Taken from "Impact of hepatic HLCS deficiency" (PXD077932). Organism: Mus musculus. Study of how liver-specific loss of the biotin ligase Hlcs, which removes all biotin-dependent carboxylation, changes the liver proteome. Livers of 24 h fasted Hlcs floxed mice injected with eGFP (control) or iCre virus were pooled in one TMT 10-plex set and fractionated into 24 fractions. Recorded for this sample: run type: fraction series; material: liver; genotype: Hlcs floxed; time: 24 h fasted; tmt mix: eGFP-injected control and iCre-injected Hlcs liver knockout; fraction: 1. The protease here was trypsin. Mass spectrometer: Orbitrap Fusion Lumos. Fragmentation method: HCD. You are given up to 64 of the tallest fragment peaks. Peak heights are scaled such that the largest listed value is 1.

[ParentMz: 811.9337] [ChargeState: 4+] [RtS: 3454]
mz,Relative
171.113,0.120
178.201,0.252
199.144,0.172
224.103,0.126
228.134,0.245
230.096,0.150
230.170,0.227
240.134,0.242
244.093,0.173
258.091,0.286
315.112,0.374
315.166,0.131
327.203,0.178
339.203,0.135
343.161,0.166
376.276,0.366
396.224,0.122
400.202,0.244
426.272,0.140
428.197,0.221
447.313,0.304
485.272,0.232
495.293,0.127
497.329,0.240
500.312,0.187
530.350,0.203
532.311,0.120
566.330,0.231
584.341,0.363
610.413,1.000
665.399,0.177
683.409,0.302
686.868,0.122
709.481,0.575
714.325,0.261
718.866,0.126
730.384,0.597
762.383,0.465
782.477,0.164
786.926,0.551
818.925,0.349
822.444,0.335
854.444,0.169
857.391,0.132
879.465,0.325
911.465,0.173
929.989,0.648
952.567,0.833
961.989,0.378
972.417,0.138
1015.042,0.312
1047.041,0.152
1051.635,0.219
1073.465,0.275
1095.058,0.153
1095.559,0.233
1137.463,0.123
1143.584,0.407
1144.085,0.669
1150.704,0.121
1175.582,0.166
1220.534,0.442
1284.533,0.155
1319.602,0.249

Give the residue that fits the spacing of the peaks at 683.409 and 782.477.
Observed difference: 99.068. Matching residue: valine (V). Residue mass: 99.068.

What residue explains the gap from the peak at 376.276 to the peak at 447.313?
With a residue mass of 71.037, alanine (A) matches the gap of 71.037.

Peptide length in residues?
A total of 28 residues.

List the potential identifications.
VASVQVVVIPC(cam)GITNALSEEDREALM(ox)AK(tmt) (confidence 99%)

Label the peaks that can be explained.
376.28: y1, 447.31: y2, 532.31: y7^2+, 718.87: y10^2+, 762.38: y11^2+, 818.93: y12^2+, 854.44: y13^2+, 911.47: y14^2+, 961.99: y15^2+, 1047.04: y17^2+, 1175.58: y19^2+, 171.11: b2, 485.27: b5, 584.34: b6, 683.41: b7, 782.48: b8, 530.35: y3-64, 500.31: y7-64^2+, 686.87: y10-64^2+, 730.38: y11-64^2+, 786.93: y12-64^2+, 822.44: y13-64^2+, 879.47: y14-64^2+, 929.99: y15-64^2+, 1015.04: y17-64^2+, 1143.58: y19-64^2+, 240.13: b3-18, 339.20: b4-18, 566.33: b6-18, 665.40: b7-18, 315.11: internal-PC(cam)G, 315.17: internal-SVQ, 327.20: internal-VQV, 426.27: internal-VQVV, 428.20: internal-IPC(cam)G, 230.17: tag ion, 1144.09: y19-64^2+ isotope

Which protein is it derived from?
Bifunctional glutamate/proline--tRNA ligase (Eprs1, Q8CGC7), residues 1299 to 1326.

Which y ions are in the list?
y1, y2, y7, y10, y11, y12, y13, y14, y15, y17 and y19.

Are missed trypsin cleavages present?
No cut occurred after R22, so the count is 1.